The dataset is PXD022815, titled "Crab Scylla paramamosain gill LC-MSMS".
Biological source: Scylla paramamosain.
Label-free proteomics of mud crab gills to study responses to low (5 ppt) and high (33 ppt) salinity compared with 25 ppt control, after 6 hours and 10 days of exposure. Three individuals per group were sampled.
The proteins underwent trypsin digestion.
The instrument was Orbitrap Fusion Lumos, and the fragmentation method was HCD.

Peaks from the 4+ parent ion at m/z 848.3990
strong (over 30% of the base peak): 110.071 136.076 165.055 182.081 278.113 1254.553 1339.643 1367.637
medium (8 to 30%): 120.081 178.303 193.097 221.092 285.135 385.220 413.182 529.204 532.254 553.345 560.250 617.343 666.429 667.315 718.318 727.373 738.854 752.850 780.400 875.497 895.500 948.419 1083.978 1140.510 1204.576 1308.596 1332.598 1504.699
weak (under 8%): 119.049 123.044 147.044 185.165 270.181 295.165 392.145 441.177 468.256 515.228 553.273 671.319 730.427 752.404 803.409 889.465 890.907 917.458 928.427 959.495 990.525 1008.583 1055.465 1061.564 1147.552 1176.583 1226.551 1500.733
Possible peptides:
#1 YGGYFPSRPDNIHFEDVDGVADIRDM[Oxidation]LLY (high)
Elemental formula: C153H220N38O48S
Calculated mass: 3389.5663 Da
Error: +0.2 ppm
Share of listed intensity explained: 67%
Bonds covered: 15 of 28
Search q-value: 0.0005
Protein match: Tyrosinase copper-binding domain-containing protein (O3P69_015327, A0AAW0T520)
Residues: 281-309
Protein's organism: Scylla paramamosain
Neutral mass: 3389.567 Da
Stretches of unproven order: Y1-G2, F5-R8, P9-D10, F14-E15, V17-D18, V20-D22, I23-L27
Peaks accounted for:
mz,ion
182.081,y1 +Y
295.165,y2 +L
221.092,b2 +YG
278.113,b3 +G
441.177,b4 +Y
928.427,b8
1140.510,b10 +PD
1254.553,b11 +N
1367.637,b12 +I
1504.699,b13 +H
752.850,b13++
890.907,b15++ +FE
948.419,b16++ +D
1055.465,b18++ +VD
1083.978,b19++ +G
1226.551,b22++ +VAD
875.497,y7-CH4SO
990.525,y8-CH4SO
1061.564,y9-CH4SO
193.097,a2
413.182,a4
1339.643,a12
285.135,HF internal
385.220,DIR internal
392.145,FED internal
529.204,HFED internal
532.254,IRDM[Oxidation] internal
553.273,PSRPD internal
667.315,PSRPDN internal
110.071,imm. H
120.081,imm. F
136.076,imm. Y